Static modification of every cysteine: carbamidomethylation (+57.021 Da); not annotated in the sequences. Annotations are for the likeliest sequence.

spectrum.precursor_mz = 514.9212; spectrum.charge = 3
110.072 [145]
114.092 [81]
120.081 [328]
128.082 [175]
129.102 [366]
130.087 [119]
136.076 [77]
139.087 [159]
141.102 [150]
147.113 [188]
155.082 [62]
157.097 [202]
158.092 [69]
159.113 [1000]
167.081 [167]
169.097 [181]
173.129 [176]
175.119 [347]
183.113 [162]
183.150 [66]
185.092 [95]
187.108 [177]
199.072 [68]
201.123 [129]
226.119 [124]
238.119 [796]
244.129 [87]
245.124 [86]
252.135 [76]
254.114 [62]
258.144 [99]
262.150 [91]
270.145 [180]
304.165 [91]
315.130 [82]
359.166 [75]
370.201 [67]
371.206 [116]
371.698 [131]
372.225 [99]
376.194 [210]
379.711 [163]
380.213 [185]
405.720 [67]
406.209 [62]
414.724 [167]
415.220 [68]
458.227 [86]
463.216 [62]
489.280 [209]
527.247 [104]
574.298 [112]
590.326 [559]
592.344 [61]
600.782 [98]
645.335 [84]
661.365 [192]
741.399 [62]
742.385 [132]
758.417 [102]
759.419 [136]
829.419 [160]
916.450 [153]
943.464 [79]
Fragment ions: 147.11 [y1 +K] | 463.22 [y7^2] | 527.25 [y9^2 +AG] | 600.78 [y10^2 +F] | 187.11 [b2 +SV] | 244.13 [b3 +G] | 129.10 [y1-H2O] | 130.09 [y1-NH3] | 258.14 [y2-H2O] | 169.10 [b2-H2O] | 226.12 [b3-H2O] | 159.11 [a2] | 304.17 [internal GVF] | 110.07 [imm(H)] | 120.08 [imm(F)]
Top hit: SVGVFAGHNHNFEK (90%)
Mods: none
Calculated mass: 1541.7375 Da
Share of listed intensity explained: 31%
Backbone bonds with an ion: 6 of 13
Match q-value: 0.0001
From protein: U5 small nuclear ribonucleoprotein 40 kDa protein (snrp-40.1, Q19211)
Species: Caenorhabditis elegans

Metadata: The study's record names Caenorhabditis elegans and Homo sapiens. Digest: trypsin. The measurements used Q Exactive HF as the mass spectrometer and HCD for fragmentation.